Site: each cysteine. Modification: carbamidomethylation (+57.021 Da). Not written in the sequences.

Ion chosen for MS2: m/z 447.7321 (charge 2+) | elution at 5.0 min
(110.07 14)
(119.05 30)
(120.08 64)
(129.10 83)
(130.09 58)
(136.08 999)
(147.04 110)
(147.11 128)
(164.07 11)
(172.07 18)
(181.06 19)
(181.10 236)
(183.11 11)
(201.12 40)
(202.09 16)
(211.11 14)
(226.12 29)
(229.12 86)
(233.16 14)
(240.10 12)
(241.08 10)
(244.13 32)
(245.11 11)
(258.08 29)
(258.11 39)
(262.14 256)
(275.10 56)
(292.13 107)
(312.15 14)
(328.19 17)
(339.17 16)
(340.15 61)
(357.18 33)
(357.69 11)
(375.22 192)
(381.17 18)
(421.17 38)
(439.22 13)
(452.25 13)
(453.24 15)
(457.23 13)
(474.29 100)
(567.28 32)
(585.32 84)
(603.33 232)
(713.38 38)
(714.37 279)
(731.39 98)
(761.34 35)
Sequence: YQEVLDK (0.99)
Formula: C40H63N9O14
Monoisotopic mass: 893.4494 Da
Precursor error: +0.2 ppm
Share of listed intensity explained: 78%
Cleavages seen: 6 of 6
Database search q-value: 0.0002
Observed mass: 893.450 Da
Residues whose order the peaks leave open: none
Fragment ions: 129.10 y1-H2O | 130.09 y1-NH3 | 136.08 Imm-Y | 147.11 y1 | 201.12 EV-CO internal | 211.11 EV-H2O internal | 229.12 EV internal | 240.10 QE-H2O internal | 244.13 y2-H2O | 245.11 y2-NH3 | 258.11 QE internal | 262.14 y2 | 275.10 b2-NH3 | 292.13 b2 | 328.19 VLD internal | 375.22 y3 | 421.17 b3 | 439.22 precursor-NH3²⁺ | 457.23 EVLD internal | 474.29 y4 | 585.32 y5-H2O | 603.33 y5 | 713.38 y6-H2O | 714.37 y6-NH3 | 731.39 y6

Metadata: Proteolysis was carried out with trypsin. MS used: Orbitrap Fusion Lumos.